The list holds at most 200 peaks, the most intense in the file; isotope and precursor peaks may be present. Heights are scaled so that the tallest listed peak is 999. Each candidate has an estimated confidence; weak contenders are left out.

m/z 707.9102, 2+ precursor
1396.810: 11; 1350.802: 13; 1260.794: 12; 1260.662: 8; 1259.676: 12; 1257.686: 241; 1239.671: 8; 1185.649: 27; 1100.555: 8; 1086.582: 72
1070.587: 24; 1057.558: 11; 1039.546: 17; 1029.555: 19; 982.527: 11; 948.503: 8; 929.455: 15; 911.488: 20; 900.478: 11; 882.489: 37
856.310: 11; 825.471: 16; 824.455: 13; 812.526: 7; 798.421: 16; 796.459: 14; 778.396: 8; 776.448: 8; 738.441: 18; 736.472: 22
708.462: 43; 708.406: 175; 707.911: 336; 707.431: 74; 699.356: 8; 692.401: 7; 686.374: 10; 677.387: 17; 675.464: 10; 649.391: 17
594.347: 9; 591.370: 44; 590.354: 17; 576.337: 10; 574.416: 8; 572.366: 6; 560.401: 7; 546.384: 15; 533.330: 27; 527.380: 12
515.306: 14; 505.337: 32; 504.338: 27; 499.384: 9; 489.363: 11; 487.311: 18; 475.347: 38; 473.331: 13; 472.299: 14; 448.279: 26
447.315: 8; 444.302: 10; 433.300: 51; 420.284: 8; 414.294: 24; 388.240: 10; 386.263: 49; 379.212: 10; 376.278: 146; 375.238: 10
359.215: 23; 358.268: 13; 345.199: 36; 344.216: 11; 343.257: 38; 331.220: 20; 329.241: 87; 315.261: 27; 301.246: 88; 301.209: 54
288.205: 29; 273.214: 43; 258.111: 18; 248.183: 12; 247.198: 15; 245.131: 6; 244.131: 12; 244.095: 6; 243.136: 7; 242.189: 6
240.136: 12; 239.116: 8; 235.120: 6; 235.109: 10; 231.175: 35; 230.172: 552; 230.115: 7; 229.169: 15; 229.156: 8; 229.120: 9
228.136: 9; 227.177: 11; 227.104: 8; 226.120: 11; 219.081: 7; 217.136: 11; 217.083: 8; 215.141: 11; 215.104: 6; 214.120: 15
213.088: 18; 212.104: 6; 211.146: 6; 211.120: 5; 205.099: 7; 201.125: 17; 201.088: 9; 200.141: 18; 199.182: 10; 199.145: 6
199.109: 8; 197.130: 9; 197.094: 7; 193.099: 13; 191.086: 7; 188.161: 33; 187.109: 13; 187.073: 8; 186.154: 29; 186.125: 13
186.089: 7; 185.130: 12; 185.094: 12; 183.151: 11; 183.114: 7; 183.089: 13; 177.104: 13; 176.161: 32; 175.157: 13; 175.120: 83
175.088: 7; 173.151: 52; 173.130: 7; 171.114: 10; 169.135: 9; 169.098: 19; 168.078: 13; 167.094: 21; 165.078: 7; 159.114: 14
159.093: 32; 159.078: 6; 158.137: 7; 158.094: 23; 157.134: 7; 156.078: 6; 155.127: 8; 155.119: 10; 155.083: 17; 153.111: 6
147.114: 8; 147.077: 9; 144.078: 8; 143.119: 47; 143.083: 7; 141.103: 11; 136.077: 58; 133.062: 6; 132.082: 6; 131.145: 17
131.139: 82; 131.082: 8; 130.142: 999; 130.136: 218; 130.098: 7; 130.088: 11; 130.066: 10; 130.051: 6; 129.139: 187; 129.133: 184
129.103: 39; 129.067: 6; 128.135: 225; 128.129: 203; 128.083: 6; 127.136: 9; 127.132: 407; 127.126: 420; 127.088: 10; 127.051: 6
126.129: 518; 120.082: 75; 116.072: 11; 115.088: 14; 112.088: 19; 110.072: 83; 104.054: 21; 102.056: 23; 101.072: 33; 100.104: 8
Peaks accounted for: 376.278 y1 +K(tmt), 433.300 y2 +G, 504.338 y3 +A, 591.370 y4 +S, 738.441 y5 +F, 825.471 y6 +S, 882.489 y7 +G, 1029.555 y8 +F, 1086.582 y9 +G, 329.241 b1 +(tmt)-V, 386.263 b2 +G, 533.330 b3 +F, 590.354 b4 +G, 677.387 b5 +S, 824.455 b6 +F, 911.488 b7 +S, 982.527 b8 +A, 1039.546 b9 +G, 487.311 y3-NH3, 301.246 a1, 358.268 a2, 505.337 a3, 649.391 a5, 796.459 a6, 707.911 prec(2+), 120.082 F immonium, 230.172 tag ion, 126.129 tag reporter, 127.126 tag reporter, 127.132 tag reporter, 127.136 tag reporter, 128.129 tag reporter, 128.135 tag reporter, 129.133 tag reporter, 129.139 tag reporter, 130.136 tag reporter, 130.142 tag reporter, 131.139 tag reporter, 131.145 tag reporter, 231.175 tag ion+i
Best match: (tmt)-VGFGSFSAGK(tmt), 99%
PTMs: a TMT 6/10/11-plex tag on the N-terminus and a TMT 6/10/11-plex tag on K10
Formula: C60[13C]8H105N13[15N]2O17
Precursor error: +2.6 ppm
Explained intensity: 65%
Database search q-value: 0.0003
Source protein: DNA-binding protein HU family (hupB3, Q0K1U9)
Position in protein: 45-54
Protein's organism: Cupriavidus necator
Order not fixed by the main ion series: none

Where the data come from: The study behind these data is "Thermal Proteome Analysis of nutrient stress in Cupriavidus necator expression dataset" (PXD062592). Material from Cupriavidus necator H16 was analysed. Recorded for this sample: strain: H16; material: cells. Peptides were generated by digestion with trypsin. The peptides were measured on Q Exactive. Fragment peaks have been charge-reduced to 1+ wherever their charge could be determined.